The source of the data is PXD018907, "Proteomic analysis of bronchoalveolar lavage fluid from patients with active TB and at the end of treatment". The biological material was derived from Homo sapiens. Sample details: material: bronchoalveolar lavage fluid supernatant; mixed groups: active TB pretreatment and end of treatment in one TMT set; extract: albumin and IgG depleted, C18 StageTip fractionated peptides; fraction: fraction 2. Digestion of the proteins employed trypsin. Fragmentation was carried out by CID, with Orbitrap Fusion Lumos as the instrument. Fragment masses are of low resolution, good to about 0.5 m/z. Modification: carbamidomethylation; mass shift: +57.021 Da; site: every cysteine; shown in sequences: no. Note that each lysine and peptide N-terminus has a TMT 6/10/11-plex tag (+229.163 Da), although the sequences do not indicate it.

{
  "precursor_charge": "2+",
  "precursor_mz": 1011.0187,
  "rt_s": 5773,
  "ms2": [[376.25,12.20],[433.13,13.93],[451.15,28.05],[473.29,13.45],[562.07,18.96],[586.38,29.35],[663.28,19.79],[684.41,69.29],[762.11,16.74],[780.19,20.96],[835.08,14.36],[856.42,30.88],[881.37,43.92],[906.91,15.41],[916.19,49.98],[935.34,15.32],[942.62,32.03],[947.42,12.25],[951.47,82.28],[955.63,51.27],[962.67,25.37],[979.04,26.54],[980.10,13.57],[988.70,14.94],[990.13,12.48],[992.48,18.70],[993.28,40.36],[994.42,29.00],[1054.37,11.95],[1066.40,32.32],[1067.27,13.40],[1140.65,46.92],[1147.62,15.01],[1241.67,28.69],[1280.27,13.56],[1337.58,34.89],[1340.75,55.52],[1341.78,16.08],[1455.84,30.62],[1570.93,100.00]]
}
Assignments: y4 451.15 | y7 +VDD 780.19 | y8 +T 881.37 | y10 +GQ 1066.40 | y13 +GDV 1337.58 | b4 684.41 | b6 +GD 856.42 | b7 +V 955.63 | b9 +GQ 1140.65 | b10 +T 1241.67 | b11 +V 1340.75 | b12 +D 1455.84 | b13 +D 1570.93 | y4-18 433.13 | y6-18 663.28 | y9-17 992.48 | y10 iso1 1067.27 | b11 iso1 1341.78
Proposed peptides:
- EILVGDVGQTVDDPYAT (0.99)
PTMs: only the fixed ones
Source protein: Cofilin-1 (CFL1, P23528)
Residues: 54-70
Observed mass: 2020.023 Da
Termini: one end was not made by the enzyme
Residues whose order the peaks leave open: E1-V4, G5-D6, G8-Q9, P14-T17